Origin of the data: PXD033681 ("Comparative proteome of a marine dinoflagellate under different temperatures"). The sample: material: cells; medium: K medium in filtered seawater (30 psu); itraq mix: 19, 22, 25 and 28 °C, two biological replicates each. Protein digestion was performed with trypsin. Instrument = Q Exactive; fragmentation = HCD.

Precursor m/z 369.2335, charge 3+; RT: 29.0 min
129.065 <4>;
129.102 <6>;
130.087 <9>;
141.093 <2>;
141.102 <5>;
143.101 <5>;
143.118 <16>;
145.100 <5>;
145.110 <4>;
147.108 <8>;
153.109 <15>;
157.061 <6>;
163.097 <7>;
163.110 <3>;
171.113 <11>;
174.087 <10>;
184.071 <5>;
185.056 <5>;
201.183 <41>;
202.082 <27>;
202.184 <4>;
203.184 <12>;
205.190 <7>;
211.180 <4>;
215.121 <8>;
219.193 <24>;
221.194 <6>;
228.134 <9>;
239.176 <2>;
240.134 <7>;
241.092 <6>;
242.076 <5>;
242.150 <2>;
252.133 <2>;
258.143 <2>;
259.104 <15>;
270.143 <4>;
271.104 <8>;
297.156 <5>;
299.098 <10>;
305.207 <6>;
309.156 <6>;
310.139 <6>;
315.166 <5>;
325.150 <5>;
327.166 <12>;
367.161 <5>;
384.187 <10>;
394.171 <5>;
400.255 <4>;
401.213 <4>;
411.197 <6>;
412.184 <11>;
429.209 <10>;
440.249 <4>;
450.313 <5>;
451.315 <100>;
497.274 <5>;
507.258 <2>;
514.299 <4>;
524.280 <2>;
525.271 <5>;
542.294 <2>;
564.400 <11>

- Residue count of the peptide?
  Its length is 8 residues.

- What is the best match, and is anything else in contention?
  NSGLGLLK[iTRAQ8plex]
P(correct): 98%

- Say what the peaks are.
  451.315 -> y1 | 564.400 -> y2 | 202.082 -> b2 | 259.104 -> b3 | 429.209 -> b5 | 542.294 -> b6 | 184.071 -> b2-H2O | 185.056 -> b2-NH3 | 241.092 -> b3-H2O | 242.076 -> b3-NH3 | 411.197 -> b5-H2O | 412.184 -> b5-NH3 | 524.280 -> b6-H2O | 525.271 -> b6-NH3 | 174.087 -> a2 | 401.213 -> a5 | 514.299 -> a6 | 228.134 -> internal GLG | 240.134 -> internal SGL-H2O | 258.143 -> internal SGL | 315.166 -> internal SGLG

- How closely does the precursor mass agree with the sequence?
  Theoretical m/z 369.2343; mass error -2.1 ppm.

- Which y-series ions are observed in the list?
  y1 and y2.

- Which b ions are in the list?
  b2, b3, b5 and b6.